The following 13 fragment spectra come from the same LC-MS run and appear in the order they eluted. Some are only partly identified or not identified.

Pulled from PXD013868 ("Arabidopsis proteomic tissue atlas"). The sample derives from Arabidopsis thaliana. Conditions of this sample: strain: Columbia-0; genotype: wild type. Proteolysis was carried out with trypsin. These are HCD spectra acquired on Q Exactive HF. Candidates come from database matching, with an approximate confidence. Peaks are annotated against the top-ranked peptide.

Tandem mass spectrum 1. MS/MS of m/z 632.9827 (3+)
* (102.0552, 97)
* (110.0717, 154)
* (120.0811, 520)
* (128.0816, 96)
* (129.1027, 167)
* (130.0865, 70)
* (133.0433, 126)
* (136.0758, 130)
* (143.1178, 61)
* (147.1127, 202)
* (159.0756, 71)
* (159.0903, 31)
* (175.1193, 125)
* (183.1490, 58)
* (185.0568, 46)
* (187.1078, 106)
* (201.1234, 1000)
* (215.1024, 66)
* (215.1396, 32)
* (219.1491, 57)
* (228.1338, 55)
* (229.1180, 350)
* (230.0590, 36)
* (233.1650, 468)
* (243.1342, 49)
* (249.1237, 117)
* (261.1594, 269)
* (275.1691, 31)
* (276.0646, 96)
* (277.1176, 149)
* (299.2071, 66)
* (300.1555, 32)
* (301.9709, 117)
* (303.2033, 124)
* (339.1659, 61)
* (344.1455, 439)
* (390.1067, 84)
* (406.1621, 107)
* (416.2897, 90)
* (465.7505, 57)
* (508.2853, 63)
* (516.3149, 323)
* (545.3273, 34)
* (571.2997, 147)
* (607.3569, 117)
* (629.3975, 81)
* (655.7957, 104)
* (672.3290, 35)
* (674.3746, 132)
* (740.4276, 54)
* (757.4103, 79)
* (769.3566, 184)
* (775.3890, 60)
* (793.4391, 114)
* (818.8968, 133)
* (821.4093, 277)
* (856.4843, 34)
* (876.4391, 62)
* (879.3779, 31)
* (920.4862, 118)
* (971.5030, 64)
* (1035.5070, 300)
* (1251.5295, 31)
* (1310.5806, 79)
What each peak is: immonium E (102.0552); immonium F (120.0811); immonium W (159.0903); y_1+ (175.1193); internal GGI (228.1338); a_2+ (233.1650); b_2+ (261.1594); y_3+ (416.2897); y_10++ (655.7957); b_7+ (674.3746); y_13++ (769.3566); y_6+ (775.3890); y_14++ (818.8968); y_7+ (876.4391); y_10+ (1310.5806)
Best match: LFVGGISW(diox)ETDEDKLR - 85%

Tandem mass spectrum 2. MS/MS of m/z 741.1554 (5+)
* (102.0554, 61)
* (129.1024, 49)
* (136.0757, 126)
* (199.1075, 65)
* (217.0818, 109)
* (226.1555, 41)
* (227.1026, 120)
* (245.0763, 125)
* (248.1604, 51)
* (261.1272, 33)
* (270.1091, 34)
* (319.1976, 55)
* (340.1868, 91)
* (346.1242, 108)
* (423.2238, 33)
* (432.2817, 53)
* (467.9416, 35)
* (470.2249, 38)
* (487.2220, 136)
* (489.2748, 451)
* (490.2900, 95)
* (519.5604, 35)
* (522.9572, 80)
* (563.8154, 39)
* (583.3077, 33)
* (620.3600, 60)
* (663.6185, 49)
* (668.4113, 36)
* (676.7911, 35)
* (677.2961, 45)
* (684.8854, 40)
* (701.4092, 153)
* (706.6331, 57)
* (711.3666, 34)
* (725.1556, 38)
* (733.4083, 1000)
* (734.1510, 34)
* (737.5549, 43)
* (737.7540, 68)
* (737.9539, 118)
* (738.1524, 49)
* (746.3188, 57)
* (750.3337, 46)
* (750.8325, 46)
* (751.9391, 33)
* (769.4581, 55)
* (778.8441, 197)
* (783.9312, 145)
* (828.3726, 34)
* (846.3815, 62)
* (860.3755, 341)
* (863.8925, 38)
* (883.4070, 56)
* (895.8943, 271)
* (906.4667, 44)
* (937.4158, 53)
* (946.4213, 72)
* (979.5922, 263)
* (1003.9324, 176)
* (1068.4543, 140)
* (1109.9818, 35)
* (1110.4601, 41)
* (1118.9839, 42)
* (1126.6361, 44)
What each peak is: immonium E (102.0554); y_1-H2O+ (129.1024); immonium Y (136.0757); internal TP (199.1075); internal TD (217.0818); b_2+ (226.1555); b_4-NH3++ (227.1026); internal ED (245.0763); y_2+ (248.1604); internal LM(ox) (261.1272); y_3+ (319.1976); internal PEL (340.1868); internal TDE (346.1242); y_4+ (432.2817); b_4+ (470.2249); internal PELM(ox) (487.2220); y_13+++ (489.2748); b_15+++ (519.5604); y_14+++ (522.9572); y_10++ (563.8154); b_5+ (583.3077); y_11++ (620.3600); y_6+ (668.4113); y_12++ (684.8854); y_13-CH4SO++ (701.4092); b_7+ (711.3666); y_13++ (733.4083); precursor-H2O^5 (737.5549); precursor-NH3^5 (737.7540); precursor-NH3^5 M+1 (737.9539); precursor-NH3^5 M+2 (738.1524); b_21+++ (746.3188); b_14++ (750.3337); b_14++ M+1 (750.8325); y_7+ (769.4581); b_15++ (778.8441); y_14++ (783.9312); b_16++ (860.3755); b_17++ (895.8943); b_18-H2O++ (937.4158); b_18++ (946.4213); y_9+ (979.5922); b_19++ (1003.9324); b_20++ (1068.4543); b_21-H2O++ (1109.9818); b_21-NH3++ (1110.4601); b_21++ (1118.9839); y_10+ (1126.6361)
Best match: KPEDIGAGDQGHM(ox)FGYATDETPELM(ox)PLTHVLATK - 75%

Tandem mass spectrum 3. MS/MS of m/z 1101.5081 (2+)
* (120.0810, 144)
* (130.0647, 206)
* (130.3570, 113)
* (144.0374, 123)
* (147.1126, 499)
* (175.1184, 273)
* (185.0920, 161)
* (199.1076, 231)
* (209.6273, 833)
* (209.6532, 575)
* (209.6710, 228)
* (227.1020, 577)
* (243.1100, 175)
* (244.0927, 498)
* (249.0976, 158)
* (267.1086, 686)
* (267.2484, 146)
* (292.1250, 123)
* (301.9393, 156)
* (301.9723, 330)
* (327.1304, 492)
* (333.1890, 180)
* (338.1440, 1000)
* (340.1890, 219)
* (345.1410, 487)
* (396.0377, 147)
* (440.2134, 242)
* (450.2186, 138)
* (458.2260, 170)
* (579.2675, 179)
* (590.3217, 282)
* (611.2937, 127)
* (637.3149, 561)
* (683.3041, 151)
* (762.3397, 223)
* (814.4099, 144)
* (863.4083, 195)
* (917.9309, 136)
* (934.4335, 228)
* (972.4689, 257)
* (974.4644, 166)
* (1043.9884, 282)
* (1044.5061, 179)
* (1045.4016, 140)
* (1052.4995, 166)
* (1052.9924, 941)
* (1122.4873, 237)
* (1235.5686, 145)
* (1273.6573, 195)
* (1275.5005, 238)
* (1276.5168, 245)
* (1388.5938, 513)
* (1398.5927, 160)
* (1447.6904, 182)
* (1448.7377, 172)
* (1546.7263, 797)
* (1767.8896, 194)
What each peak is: immonium F (120.0810); y_1+ (147.1126); b_2+ (244.0927); b_3-H2O+ (327.1304); b_3+ (345.1410); b_4-H2O+ (440.2134); y_4+ (450.2186); b_4+ (458.2260); y_5+ (579.2675); b_6-NH3+ (683.3041); y_9+ (1045.4016); y_11+ (1275.5005); y_12+ (1388.5938)
Best match: DQTLNQLLTEM(ox)DGFESDTK at M+1 - 95%

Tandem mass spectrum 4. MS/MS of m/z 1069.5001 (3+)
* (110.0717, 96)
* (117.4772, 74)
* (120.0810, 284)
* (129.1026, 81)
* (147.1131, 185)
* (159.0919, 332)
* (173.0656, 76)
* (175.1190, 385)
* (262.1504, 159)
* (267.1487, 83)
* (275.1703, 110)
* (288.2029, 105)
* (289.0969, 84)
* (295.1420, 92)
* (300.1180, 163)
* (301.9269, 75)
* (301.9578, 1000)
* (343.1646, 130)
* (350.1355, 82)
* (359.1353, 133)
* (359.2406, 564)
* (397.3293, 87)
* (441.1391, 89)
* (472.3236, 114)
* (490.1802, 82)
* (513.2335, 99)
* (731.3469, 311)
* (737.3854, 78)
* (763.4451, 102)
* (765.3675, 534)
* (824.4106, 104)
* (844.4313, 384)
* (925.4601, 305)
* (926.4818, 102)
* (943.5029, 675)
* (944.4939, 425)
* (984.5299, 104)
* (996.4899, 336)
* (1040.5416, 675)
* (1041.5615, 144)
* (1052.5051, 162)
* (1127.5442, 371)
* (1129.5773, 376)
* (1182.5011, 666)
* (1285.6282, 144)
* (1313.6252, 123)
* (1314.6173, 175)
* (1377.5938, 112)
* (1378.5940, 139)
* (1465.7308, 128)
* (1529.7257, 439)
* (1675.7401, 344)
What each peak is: immonium W (159.0919); y_1+ (175.1190); y_2+ (288.2029); internal C(cam)Q (289.0969); internal PM(ox)N (359.1353); y_3+ (359.2406); y_4+ (472.3236); internal PM(ox)NM (490.1802); b_6+ (731.3469); y_6+ (763.4451); y_13++ (765.3675); b_7+ (844.4313); b_8+ (943.5029); b_9+ (1129.5773); y_11+ (1285.6282); y_13-CH4SO+ (1465.7308); y_13+ (1529.7257); b_13+ (1675.7401)
Best match: RYPNAEIVWC(cam)QEEPM(ox)NMGGYQYIALR at M+2 - 75% / RYPNAEIVWC(cam)QEEPMNM(ox)GGYQYIALR at M+2 - 15%

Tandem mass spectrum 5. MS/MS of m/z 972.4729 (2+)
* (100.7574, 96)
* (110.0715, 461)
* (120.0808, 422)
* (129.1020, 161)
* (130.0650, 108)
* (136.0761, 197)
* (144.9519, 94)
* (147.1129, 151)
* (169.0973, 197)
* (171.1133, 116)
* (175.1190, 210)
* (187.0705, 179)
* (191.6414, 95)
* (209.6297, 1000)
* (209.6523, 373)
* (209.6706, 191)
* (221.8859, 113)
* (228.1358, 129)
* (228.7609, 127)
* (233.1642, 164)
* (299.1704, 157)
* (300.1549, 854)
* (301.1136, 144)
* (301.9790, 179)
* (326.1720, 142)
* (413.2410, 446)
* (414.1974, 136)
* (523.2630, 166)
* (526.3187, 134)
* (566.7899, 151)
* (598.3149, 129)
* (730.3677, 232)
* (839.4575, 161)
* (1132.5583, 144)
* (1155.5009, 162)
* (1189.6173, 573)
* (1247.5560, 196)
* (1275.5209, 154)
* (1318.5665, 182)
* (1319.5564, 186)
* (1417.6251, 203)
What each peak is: y_1-H2O+ (129.1020); immonium Y (136.0761); y_1+ (147.1129); b_2+ (187.0705); b_3+ (300.1549); b_4+ (413.2410); b_5+ (526.3187); y_7+ (730.3677); y_10+ (1155.5009); y_11+ (1318.5665); y_12+ (1417.6251)
Best match: GELLLVYDYM(ox)PNGSLDK at M+1 - 99%

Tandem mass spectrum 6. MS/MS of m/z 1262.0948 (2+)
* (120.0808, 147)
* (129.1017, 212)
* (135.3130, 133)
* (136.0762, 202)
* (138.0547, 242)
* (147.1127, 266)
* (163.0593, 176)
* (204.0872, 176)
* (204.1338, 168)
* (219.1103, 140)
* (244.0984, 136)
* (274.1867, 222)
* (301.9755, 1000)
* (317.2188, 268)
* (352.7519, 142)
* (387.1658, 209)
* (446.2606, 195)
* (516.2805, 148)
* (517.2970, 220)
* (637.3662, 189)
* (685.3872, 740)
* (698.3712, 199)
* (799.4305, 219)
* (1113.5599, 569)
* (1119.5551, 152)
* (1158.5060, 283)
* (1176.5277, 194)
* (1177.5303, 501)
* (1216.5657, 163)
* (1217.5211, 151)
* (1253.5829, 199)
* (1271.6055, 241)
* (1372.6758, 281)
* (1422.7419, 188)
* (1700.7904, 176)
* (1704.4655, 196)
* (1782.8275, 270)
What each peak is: immonium F (120.0808); y_1-H2O+ (129.1017); y_1+ (147.1127); y_2+ (204.1338); y_3+ (317.2188); b_3+ (387.1658); y_4+ (446.2606); y_5+ (517.2970); y_7+ (685.3872); y_8+ (799.4305); y_10+ (1113.5599); y_13+ (1372.6758)
Best match: WEAFSSDNNVTSAWQNPAAELGK at M+1 - 85%

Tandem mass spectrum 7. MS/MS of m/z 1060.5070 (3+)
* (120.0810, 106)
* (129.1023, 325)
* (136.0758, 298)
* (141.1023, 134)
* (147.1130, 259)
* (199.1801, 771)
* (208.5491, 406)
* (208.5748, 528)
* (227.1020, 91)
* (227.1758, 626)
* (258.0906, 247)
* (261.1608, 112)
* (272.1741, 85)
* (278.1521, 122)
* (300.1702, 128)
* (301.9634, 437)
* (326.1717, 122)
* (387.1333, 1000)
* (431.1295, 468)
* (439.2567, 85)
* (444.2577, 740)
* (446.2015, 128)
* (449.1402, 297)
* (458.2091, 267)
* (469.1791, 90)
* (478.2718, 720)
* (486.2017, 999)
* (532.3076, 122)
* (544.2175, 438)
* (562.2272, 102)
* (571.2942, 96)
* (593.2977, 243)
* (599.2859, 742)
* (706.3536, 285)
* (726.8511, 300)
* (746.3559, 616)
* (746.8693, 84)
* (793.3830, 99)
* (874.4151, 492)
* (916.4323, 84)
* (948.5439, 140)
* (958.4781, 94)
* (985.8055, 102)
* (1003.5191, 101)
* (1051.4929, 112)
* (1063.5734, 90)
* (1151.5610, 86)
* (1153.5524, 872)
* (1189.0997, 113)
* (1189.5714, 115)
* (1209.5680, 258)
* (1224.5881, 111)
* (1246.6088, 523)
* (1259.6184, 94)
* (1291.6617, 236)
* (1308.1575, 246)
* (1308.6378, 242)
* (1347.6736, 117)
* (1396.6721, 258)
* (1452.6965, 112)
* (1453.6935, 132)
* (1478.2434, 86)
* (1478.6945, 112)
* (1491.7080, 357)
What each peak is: immonium F (120.0810); y_1-H2O+ (129.1023); immonium Y (136.0758); y_1+ (147.1130); internal LI-CO (199.1801); internal PE (227.1020); internal LI (227.1758); b_2+ (258.0906); internal LF (261.1608); y_2+ (278.1521); internal PEV (326.1717); b_3+ (387.1333); internal PEVL (439.2567); a_4+ (458.2091); y_4+ (478.2718); b_4+ (486.2017); a_5+ (571.2942); y_5+ (593.2977); b_5+ (599.2859); b_6+ (746.3559); b_7+ (874.4151); y_21++ (1153.5524); y_24++ (1347.6736); y_26-H2O++ (1452.6965); y_13+ (1491.7080)
Best match: C(cam)PEVLFQPSLIGM(ox)EAPGIHETTYN(deam)SIMK - 90%

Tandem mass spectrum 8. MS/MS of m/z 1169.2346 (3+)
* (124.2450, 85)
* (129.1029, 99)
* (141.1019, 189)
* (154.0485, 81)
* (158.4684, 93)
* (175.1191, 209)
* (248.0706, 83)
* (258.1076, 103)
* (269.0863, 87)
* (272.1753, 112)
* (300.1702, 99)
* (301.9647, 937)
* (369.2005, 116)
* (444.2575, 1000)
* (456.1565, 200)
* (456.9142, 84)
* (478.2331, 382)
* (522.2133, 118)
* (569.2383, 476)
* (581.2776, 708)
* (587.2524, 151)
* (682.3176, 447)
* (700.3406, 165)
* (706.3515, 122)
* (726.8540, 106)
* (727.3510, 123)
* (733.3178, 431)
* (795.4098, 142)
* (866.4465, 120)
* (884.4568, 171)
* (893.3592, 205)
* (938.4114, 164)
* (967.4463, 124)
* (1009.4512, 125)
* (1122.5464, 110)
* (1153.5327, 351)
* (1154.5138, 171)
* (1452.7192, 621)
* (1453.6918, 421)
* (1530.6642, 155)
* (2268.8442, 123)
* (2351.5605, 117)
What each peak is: y_1+ (175.1191); y_3+ (369.2005); b_4-H2O+ (456.1565); b_5-H2O+ (569.2383); y_5+ (581.2776); b_5+ (587.2524); b_6-H2O+ (682.3176); b_6+ (700.3406); b_7-H2O+ (795.4098); b_8-H2O+ (866.4465); b_8+ (884.4568); y_9+ (938.4114); y_10+ (1009.4512); y_11+ (1122.5464)
Best match: EPSC(cam)LILAVSPANTDLANSDALQIAGNADPDGHR at M+3 - 50% / EPSC(cam)LILAVSPAN(deam)TDLANSDALQIAGNADPDGHR at M+2 - 15% / EPSC(cam)LILAVSPANTDLAN(deam)SDALQIAGNADPDGHR at M+2 - 15% / EPSC(cam)LILAVSPANTDLANSDALQ(deam)IAGNADPDGHR at M+2 - 5%

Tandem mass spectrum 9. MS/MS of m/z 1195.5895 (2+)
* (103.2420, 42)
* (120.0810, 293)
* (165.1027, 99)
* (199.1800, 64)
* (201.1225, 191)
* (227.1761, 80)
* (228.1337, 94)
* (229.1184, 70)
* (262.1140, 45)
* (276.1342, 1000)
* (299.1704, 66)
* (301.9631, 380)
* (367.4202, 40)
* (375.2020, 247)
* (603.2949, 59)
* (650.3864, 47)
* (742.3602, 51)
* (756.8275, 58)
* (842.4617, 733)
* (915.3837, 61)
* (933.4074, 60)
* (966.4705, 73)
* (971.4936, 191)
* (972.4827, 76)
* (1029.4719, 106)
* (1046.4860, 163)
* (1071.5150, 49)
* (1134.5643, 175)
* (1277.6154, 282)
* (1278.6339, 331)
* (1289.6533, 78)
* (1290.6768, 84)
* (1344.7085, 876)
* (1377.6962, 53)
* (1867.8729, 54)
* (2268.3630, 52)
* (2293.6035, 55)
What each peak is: b_2+ (228.1337); b_3+ (299.1704); b_5+ (603.2949); y_8+ (842.4617); b_8-H2O+ (915.3837); b_8+ (933.4074); y_9+ (971.4936); b_9-NH3+ (1029.4719); b_9+ (1046.4860); y_10+ (1134.5643); y_12+ (1344.7085)
Best match: INAW(kyn)NSDQLPIYEPGLDDVVK - 40%

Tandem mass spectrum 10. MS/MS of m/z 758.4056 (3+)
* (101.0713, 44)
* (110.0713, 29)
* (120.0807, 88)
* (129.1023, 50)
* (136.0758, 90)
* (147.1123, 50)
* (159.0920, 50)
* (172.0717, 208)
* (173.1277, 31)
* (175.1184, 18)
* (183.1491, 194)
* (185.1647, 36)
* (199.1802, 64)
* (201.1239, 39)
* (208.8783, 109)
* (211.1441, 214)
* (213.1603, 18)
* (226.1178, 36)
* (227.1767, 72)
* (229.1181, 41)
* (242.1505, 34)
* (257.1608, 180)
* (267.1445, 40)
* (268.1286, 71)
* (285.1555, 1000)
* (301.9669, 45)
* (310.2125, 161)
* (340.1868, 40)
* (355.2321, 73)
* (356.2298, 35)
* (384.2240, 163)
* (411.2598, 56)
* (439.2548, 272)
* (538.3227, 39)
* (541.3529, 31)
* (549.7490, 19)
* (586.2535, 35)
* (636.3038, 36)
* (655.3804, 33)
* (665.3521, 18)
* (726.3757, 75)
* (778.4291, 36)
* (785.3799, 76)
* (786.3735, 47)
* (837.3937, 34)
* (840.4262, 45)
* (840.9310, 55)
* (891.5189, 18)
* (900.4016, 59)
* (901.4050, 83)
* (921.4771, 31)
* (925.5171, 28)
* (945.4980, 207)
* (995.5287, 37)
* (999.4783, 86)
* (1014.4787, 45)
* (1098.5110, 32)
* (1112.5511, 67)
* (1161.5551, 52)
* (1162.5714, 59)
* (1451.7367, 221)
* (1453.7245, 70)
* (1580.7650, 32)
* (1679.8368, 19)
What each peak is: immonium H (110.0713); y_1-H2O+ (129.1023); y_1+ (147.1123); b_2+ (172.0717); internal PI-CO (183.1491); internal LV-CO (185.1647); internal IL-CO (199.1802); internal VE-CO (201.1239); internal PI (211.1441); internal LV (213.1603); internal IL (227.1767); internal VE (229.1181); a_3+ (257.1608); b_3-H2O+ (267.1445); b_3-NH3+ (268.1286); b_3+ (285.1555); internal LVP (310.2125); internal PEI (340.1868); a_4+ (356.2298); b_4+ (384.2240); internal PIVE (439.2548); internal PIVEPE (665.3521); y_13++ (726.3757); y_7+ (785.3799); y_15++ (840.4262); y_15++ M+1 (840.9310); y_8+ (900.4016); y_17++ (945.4980); y_9+ (999.4783); y_10+ (1112.5511); y_13+ (1451.7367); y_14+ (1580.7650); y_15+ (1679.8368)
Best match: NGLVPIVEPEILVDGSHDIEK - 99%

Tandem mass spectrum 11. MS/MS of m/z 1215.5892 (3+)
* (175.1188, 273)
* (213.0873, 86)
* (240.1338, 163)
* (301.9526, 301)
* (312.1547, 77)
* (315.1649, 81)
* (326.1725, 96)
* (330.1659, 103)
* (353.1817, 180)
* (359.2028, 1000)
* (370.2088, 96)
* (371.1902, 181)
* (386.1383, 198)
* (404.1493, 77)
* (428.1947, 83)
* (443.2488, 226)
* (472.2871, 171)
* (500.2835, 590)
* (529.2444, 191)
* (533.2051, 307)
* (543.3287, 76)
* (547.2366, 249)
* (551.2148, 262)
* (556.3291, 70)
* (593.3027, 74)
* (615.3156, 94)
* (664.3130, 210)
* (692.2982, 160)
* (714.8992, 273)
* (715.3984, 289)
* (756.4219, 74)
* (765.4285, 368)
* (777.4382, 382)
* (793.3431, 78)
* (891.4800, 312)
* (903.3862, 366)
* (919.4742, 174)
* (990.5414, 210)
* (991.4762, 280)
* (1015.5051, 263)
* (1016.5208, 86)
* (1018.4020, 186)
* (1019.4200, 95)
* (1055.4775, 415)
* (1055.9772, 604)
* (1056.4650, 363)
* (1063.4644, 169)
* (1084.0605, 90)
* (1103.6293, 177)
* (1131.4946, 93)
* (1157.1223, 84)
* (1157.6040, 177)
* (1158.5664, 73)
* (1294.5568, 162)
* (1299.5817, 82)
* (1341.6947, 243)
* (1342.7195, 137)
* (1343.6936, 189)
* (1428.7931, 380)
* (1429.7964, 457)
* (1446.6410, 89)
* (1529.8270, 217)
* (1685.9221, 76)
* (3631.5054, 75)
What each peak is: y_1+ (175.1188); b_3-H2O+ (240.1338); b_4+ (315.1649); internal PDI (326.1725); y_3+ (359.2028); b_5-H2O+ (428.1947); y_4+ (472.2871); b_6-H2O+ (529.2444); y_5+ (543.3287); b_7-H2O+ (692.2982); y_13++ (714.8992); y_13++ M+1 (715.3984); y_14-H2O++ (756.4219); y_14++ (765.4285); y_7+ (777.4382); b_8-H2O+ (793.3431); y_8+ (891.4800); y_9+ (990.5414); y_10+ (1103.6293); y_13+ (1428.7931); y_13+ M+1 (1429.7964); y_14+ (1529.8270); y_16+ (1685.9221)
Best match: GTVGMTYTQEDM(ox)PWTIEGVTPDIIVNPHAIPSR at M+3 - 50% / GTVGMTYTQ(deam)EDM(ox)PWTIEGVTPDIIVNPHAIPSR at M+2 - 30% / GTVGMTYTQEDMPW(ox)TIEGVTPDIIVNPHAIPSR at M+3 - 10%

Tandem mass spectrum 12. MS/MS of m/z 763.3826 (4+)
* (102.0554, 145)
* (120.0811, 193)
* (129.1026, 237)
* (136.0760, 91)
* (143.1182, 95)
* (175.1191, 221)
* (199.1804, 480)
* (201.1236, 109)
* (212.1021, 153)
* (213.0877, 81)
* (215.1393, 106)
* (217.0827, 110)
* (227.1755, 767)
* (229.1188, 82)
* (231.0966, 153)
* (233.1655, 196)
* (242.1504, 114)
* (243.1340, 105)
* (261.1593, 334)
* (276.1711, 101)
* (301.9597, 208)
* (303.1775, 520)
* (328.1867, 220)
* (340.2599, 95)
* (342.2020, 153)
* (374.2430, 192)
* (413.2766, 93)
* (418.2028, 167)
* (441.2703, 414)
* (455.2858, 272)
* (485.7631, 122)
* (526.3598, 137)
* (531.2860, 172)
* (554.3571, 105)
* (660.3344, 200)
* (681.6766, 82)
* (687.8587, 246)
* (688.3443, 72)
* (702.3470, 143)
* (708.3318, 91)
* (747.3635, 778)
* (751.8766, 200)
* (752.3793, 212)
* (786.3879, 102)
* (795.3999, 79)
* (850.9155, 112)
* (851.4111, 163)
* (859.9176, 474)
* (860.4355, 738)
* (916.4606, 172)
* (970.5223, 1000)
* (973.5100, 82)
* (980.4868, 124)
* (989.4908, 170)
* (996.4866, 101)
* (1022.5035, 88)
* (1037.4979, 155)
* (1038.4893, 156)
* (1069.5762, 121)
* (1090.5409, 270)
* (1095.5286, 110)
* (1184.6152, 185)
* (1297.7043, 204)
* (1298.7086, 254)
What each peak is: immonium E (102.0554); immonium F (120.0811); y_1+ (175.1191); b_2+ (276.1711); y_2+ (303.1775); y_3+ (418.2028); y_4+ (531.2860); y_5+ (660.3344); b_13++ (702.3470); b_6+ (708.3318); y_6+ (747.3635); b_14++ (751.8766); b_14++ M+1 (752.3793); b_15-H2O++ (786.3879); b_15++ (795.3999); b_16-H2O++ (850.9155); b_16-NH3++ (851.4111); b_16++ (859.9176); y_7+ (860.4355); b_17++ (916.4606); b_18++ (980.4868); y_8+ (989.4908); b_19-NH3++ (1022.5035); y_9+ (1090.5409); b_20++ (1095.5286)
Best match: FKESTDLSHSTGLVSELQTEISELDQR at M+1 - 99%

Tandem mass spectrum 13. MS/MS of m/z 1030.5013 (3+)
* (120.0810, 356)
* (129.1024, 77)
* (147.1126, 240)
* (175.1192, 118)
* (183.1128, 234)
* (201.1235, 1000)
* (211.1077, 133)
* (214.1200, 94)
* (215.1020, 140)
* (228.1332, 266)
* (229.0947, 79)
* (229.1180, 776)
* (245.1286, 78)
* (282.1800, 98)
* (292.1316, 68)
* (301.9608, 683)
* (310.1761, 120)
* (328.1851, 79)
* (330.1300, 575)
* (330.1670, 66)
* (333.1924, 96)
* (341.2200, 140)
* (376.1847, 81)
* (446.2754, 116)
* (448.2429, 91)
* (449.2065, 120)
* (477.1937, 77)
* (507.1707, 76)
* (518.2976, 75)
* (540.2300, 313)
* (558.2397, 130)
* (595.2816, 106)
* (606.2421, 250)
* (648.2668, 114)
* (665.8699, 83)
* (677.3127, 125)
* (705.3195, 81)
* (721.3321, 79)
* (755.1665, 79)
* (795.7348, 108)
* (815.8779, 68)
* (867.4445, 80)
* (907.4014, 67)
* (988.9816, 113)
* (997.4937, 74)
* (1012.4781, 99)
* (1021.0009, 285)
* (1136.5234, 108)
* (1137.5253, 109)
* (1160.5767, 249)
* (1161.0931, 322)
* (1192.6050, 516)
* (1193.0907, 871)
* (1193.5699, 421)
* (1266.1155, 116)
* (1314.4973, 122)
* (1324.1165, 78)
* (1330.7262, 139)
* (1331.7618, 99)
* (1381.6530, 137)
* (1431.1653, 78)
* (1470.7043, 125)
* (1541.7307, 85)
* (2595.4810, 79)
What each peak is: immonium F (120.0810); y_1-H2O+ (129.1024); y_1+ (147.1126); a_2+ (201.1235); b_2-H2O+ (211.1077); b_2+ (229.1180); b_3-H2O+ (310.1761); b_3+ (328.1851); internal VDD (330.1300); internal VDDF (477.1937); b_5-H2O+ (540.2300); b_5+ (558.2397); y_12++ (665.8699); a_6+ (677.3127); b_6+ (705.3195); y_18-NH3++ (1012.4781); y_18++ (1021.0009); y_21++ (1192.6050); y_22++ (1266.1155); y_12+ (1330.7262)
Best match: EVVDDFPFVAM(ox)DTEFPGIVC(cam)RPVGTFK at M+1 - 90%